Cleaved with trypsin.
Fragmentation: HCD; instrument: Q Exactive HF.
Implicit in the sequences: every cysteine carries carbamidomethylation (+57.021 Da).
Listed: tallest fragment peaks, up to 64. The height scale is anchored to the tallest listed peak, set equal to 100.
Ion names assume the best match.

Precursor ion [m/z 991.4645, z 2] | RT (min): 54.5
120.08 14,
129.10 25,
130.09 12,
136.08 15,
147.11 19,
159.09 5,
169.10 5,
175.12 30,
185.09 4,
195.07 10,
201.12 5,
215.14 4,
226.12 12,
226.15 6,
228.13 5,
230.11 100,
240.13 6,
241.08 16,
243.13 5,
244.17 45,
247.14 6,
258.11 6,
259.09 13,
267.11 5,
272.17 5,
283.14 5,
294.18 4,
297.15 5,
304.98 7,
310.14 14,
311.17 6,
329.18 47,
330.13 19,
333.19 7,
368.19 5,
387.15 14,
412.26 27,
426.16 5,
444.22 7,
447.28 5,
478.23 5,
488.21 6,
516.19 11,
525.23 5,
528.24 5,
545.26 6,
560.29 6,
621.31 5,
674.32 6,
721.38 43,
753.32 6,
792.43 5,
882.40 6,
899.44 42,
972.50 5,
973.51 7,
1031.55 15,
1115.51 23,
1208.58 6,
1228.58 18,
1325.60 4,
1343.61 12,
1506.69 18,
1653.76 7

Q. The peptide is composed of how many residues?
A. 16 residues long.

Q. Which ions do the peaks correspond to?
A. 120.08 [immonium F], 129.10 [y1-H2O], 130.09 [y1-NH3], 136.08 [immonium Y], 147.11 [y1], 201.12 [int(IS)], 226.12 [int(PQ)], 228.13 [int(QV)], 230.11 [b2], 247.14 [int(VF)], 267.11 [int(HE)], 294.18 [y2], 311.17 [b3-H2O], 329.18 [b3], 426.16 [int(FYD)], 560.29 [y4], 674.32 [y5], 882.40 [y7-NH3], 899.44 [y7], 1115.51 [y9], 1228.58 [y10], 1325.60 [y11-H2O], 1343.61 [y11], 1506.69 [y12], 1653.76 [y13]

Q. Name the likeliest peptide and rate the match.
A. TQVFYDISEPQNHEFK
Estimated confidence: confident, 99%
Alternative assignments: none

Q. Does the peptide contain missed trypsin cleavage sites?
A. Zero.

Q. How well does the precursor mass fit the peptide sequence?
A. Expected m/z 991.4682; deviation -3.7 ppm.

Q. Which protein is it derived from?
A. Protein FAM151B (Fam151b, D3YUE4), residues 252 to 267.

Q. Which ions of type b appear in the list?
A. b2 and b3.